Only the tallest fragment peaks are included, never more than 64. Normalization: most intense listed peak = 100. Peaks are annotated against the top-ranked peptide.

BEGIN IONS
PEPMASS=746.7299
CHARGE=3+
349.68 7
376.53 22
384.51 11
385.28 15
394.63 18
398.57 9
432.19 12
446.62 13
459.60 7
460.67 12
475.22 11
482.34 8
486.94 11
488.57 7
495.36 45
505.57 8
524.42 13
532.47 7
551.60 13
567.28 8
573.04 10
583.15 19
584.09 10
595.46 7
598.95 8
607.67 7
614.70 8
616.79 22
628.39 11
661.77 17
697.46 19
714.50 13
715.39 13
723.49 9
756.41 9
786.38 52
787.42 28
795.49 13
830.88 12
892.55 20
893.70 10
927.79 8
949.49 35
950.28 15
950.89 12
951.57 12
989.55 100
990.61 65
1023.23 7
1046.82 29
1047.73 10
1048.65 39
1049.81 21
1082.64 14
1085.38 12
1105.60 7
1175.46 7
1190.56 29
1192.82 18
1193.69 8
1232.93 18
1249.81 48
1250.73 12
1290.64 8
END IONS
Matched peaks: 989.55 -> y9 | 990.61 -> y9 isotope | 786.38 -> b6 | 1249.81 -> b11 | 495.36 -> y9^2 | 1048.65 -> b8 | 949.49 -> b7 | 1190.56 -> y12 | 787.42 -> b6 isotope | 1049.81 -> b8 isotope | 892.55 -> y8 | 697.46 -> b5-18 | 583.15 -> y5 | 1192.82 -> b10 | 795.49 -> y7 | 1250.73 -> b11 isotope | 628.39 -> b4 | 893.70 -> y8 isotope | 1193.69 -> b10 isotope | 567.28 -> y11^2 | 482.34 -> y4 | 1105.60 -> b9
Leading candidate: [TMT6plex]-GEVLSAYVGSGPPPDTGLHR
Certainty: near certain
Mods: a TMT 6/10/11-plex tag on the N-terminus; Error: +1.6 ppm; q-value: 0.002; Observed mass: 2237.168 Da; Residues the ladder does not order: G1-L4, S5-A6, P14-D15, G17-R20

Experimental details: The material is from Drosophila melanogaster. Recorded for this sample: material: mature oocytes and activated unfertilized eggs (mixed in TMT set); extract: global proteome (high-pH reversed-phase fractions combined); mixed conditions: control and calcineurin-perturbed germline, oocyte and activated egg. The enzyme used for digestion was trypsin. Source instrument: Orbitrap Fusion. Expect fragment mass errors of up to 0.5 m/z.